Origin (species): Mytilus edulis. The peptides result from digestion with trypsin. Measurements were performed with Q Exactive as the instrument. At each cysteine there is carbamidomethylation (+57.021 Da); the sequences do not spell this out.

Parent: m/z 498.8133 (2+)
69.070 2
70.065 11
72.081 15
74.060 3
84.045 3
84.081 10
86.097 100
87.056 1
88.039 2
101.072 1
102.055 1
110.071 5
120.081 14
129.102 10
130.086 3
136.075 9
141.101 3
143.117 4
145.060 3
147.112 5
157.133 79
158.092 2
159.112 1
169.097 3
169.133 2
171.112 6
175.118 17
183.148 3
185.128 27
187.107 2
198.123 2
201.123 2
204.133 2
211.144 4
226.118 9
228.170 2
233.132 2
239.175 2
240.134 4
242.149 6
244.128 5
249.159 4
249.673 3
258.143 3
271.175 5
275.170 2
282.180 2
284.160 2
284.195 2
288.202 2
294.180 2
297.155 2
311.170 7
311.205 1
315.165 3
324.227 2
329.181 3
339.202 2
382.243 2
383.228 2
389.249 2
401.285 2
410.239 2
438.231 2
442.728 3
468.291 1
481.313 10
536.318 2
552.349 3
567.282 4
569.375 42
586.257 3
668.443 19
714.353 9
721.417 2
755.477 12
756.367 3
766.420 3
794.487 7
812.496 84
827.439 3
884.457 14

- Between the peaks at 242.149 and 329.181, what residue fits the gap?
  Gap 87.032: serine (S), residue mass 87.032.

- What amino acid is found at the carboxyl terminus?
  It is arginine (R).

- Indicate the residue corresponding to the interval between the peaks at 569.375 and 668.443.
  Difference 99.068, in line with valine (V) (residue mass 99.068).

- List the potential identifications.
  ALGSVAPLLR (99%)

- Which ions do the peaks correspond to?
  70.065 (Imm-P), 72.081 (Imm-V), 86.097 (Imm-L/I), 141.101 (int AP-CO), 143.117 (int LG-CO), 145.060 (int GS), 157.133 (a2), 158.092 (y1-NH3), 159.112 (int SV-CO), 169.097 (int AP), 171.112 (int LG), 175.118 (y1), 183.148 (int PL-CO), 185.128 (b2), 187.107 (int SV), 211.144 (int PL), 226.118 (int GSV-H2O), 240.134 (int LGS-H2O), 242.149 (b3), 244.128 (int GSV), 258.143 (int LGS), 271.175 (y2-NH3), 282.180 (int APL), 288.202 (y2), 311.170 (b4-H2O), 315.165 (int GSVA), 324.227 (int PLL), 329.181 (b4), 401.285 (y3), 410.239 (b5-H2O), 481.313 (y4-NH3), 552.349 (y5-NH3), 569.375 (y5), 668.443 (y6), 755.477 (y7), 794.487 (y8-H2O), 812.496 (y8)

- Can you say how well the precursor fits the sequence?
  The theoretical value, m/z 498.8137, yields a relative error of -0.7 ppm.

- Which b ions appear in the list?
  b2, b3 and b4.